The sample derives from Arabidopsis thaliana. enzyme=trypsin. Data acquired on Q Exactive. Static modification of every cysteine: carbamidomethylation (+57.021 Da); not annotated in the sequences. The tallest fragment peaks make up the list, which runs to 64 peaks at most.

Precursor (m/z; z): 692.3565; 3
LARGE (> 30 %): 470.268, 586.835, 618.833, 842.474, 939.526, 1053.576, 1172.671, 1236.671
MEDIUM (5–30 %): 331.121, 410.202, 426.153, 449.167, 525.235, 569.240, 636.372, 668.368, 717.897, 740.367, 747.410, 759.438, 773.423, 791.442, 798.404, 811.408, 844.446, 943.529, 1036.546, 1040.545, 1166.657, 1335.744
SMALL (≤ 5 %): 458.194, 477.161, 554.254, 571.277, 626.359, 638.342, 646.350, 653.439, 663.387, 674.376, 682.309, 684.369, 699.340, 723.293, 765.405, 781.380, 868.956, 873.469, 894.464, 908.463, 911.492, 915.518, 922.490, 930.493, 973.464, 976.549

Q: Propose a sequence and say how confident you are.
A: TNDYFVVPVTKAEFAVM(+15.99)K (almost certain)

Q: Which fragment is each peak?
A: 740.37: y6, 811.41: y7, 1040.55: y9, 1236.67: y11, 618.83: y11++, 1335.74: y12, 668.37: y12++, 717.90: y13++, 791.44: y14++, 930.49: y16++, 331.12: b3, 747.41: y7-CH4SO, 976.55: y9-CH4SO, 1172.67: y11-CH4SO, 586.84: y11-CH4SO++, 636.37: y12-CH4SO++, 759.44: y14-CH4SO++, 477.16: b4-NH3, 723.29: b6-NH3, 525.24: int DYFV
Likely also present: VLQNDIDLLNPPAELEKR (3+, m/z 693.05): 798.40: b7, 842.47: y7, 911.49: b8, 939.53: y8, 1053.58: y9, 1166.66: y10